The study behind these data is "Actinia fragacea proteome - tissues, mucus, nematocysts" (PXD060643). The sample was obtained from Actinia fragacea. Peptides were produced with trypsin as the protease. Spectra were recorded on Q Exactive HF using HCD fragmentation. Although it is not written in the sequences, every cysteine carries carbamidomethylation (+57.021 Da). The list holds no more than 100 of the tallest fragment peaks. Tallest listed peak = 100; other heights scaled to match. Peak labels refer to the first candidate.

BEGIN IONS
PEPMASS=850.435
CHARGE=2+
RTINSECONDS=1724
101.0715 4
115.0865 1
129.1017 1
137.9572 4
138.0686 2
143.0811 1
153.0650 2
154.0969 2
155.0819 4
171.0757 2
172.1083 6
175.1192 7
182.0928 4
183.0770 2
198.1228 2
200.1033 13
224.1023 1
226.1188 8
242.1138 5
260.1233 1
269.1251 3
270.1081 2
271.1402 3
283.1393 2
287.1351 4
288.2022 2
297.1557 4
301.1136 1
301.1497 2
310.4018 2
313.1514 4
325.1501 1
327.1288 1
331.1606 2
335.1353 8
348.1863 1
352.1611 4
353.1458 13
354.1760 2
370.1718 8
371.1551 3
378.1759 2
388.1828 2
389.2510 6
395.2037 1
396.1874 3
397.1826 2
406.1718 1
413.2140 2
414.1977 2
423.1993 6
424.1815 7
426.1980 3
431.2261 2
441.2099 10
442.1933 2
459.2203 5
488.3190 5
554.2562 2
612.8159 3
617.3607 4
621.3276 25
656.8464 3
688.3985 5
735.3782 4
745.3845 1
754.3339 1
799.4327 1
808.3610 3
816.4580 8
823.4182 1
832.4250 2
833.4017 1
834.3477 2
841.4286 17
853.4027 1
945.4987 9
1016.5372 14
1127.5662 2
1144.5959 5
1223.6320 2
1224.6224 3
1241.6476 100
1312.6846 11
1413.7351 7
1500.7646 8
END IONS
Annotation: y1 +R (175.1192), y2 +I (288.2022), y3 +T (389.2510), y4 +V (488.3190), y5 +E (617.3607), y6 +A (688.3985), y7 +Q (816.4580), y8 +E (945.4987), y9 +A (1016.5372), y10 +Q (1144.5959), y11 +P (1241.6476), y11^2 (621.3276), y12 +A (1312.6846), y12^2 (656.8464), y13 +T (1413.7351), y14 +S (1500.7646), b2 +QA (200.1033), b3 +S (287.1351), b4 +T (388.1828), b5 +A (459.2203), y7-17 (799.4327), y10-17 (1127.5662), y11-18 (1223.6320), y11-17 (1224.6224), y11-17^2 (612.8159), b2-18 (182.0928), b2-17 (183.0770), b3-18 (269.1251), b3-17 (270.1081), b4-18 (370.1718), b4-17 (371.1551), b5-18 (441.2099), b5-17 (442.1933), a1 (101.0715), a2 (172.1083), a5 (431.2261), parent-18^2 (841.4286), PQ-28 internal (198.1228), PQ internal (226.1188), AST-18 internal (242.1138), AST internal (260.1233), APQ internal (297.1557), ASTA internal (331.1606), PQAE internal (426.1980), PQAEQ internal (554.2562)
Assignment: QASTAPQAEQAEVTIR
Probability: 99%
Modified residues: none; Calculated mass: 1698.8537 Da; Matched intensity: 77%; Cleavages seen: 14 of 15; Neutral mass: 1698.855 Da